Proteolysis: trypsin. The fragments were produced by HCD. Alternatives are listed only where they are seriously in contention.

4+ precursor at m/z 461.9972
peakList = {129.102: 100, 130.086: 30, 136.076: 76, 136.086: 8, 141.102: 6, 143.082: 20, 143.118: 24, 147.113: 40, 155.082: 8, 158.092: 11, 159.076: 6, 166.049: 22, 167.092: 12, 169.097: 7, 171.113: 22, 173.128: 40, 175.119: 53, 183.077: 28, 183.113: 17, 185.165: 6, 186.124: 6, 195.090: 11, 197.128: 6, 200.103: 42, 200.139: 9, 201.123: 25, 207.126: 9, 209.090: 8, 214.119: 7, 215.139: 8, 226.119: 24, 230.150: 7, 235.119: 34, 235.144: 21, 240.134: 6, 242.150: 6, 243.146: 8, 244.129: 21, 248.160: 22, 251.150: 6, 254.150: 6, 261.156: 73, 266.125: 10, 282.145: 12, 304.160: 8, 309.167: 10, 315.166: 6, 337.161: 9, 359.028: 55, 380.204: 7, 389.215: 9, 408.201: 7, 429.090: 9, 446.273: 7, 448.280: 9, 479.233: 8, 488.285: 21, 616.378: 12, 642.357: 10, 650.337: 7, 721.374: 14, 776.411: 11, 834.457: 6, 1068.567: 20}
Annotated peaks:
m/z 147.113: y1
m/z 248.160: y2
m/z 448.280: y4
m/z 650.337: y6
m/z 721.374: y7
m/z 834.457: y8
m/z 1068.567: y10
m/z 200.103: b2
m/z 129.102: y1-H2O
m/z 130.086: y1-NH3
m/z 230.150: y2-H2O
m/z 183.077: b2-NH3
m/z 282.145: b3-NH3
m/z 214.119: internal-AAA
m/z 242.150: internal-VAA
m/z 266.125: internal-AGH
m/z 337.161: internal-AAGH
Rank 1: AQVAAAAGHPHIASDSLTK 0.90
Mods: none | Calculated mass: 1843.9541 Da | Precursor mass error: +3.0 ppm | Measured neutral mass: 1843.960 Da | Residues whose order the peaks leave open: A1-Q2, V3-H9, P10-H11, S14-D15, S16-L17